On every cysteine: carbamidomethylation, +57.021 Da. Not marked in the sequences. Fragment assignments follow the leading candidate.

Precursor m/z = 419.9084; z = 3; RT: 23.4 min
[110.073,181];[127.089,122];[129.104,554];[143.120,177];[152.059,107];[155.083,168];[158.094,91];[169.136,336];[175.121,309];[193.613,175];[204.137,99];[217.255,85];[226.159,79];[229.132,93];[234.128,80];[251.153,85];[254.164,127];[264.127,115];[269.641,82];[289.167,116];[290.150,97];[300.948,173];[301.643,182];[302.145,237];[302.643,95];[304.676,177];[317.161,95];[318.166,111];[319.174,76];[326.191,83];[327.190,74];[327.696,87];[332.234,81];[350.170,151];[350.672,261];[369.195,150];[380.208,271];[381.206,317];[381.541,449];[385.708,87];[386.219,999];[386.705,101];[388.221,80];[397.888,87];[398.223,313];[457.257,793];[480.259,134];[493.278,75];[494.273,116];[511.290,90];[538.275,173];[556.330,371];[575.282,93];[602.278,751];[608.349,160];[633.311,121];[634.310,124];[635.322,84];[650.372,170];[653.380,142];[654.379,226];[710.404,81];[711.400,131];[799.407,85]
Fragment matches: y1-H2O = 129.104 | a2 = 143.120 | y5++ = 304.676 | b6 = 650.372 | y5 = 608.349 | y2 = 204.137 | y3 = 332.234
Best hit: AVRPPEP[+15.9949]YKGK (0.35) or another sequence or form (0.65)
Measured neutral mass: 1256.703 Da

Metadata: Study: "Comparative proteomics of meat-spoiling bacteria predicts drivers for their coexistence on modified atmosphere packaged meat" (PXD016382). The sample: material: bacterial cells; medium: meat simulation medium; time: exponential growth phase. Proteolysis was carried out with trypsin. MS instrument: Q Exactive HF-X | fragmentation: HCD.